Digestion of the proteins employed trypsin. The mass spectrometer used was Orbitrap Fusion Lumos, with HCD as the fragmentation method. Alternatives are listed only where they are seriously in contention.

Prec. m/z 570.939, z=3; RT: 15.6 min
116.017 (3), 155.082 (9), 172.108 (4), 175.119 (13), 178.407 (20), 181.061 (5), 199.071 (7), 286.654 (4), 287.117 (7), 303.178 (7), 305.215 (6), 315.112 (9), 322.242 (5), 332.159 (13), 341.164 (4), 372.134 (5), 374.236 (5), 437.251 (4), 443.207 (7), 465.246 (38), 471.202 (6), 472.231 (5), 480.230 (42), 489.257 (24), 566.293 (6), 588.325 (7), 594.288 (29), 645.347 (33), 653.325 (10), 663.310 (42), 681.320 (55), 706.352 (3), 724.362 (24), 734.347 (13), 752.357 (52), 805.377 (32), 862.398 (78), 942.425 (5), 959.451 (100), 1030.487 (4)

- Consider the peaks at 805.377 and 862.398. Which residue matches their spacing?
  Delta = 57.021; match: glycine (G) (residue mass 57.021).

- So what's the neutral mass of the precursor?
  1709.795 Da, i.e. (m/z − 1.00728) × 3.

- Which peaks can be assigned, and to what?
  175.119 y1 +R | 303.178 y2 +Q | 489.257 y3 +W | 588.325 y4 +V | 645.347 y5 +G | 805.377 y6 +C[Carbamidomethyl] | 862.398 y7 +G | 959.451 y8 +P | 480.230 y8^2 | 1030.487 y9 +A | 465.246 b1 +[TMTpro]-C[Carbamidomethyl] | 594.288 b2 +E | 681.320 b3 +S | 752.357 b4 +A | 472.231 y3-NH3 | 942.425 y8-NH3 | 663.310 b3-H2O | 734.347 b4-H2O | 437.251 a1 | 566.293 a2 | 653.325 a3 | 724.362 a4 | 155.082 internal PG | 315.112 internal PGC[Carbamidomethyl] | 372.134 internal PGC[Carbamidomethyl]G | 471.202 internal PGC[Carbamidomethyl]GV | 305.215 whole tag

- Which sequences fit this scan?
  1. [TMTpro]-C[Carbamidomethyl]ESAPGC[Carbamidomethyl]GVWQR, 0.99

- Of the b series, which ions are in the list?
  b1, b2, b3 and b4.

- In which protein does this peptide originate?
  Calnexin (CANX, P27824), residues 360 to 371.

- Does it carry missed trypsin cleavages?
  No.

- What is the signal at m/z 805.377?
  Peak at m/z 805.377, assigned y6: the last 6 residues (CGVWQR), charge 1+.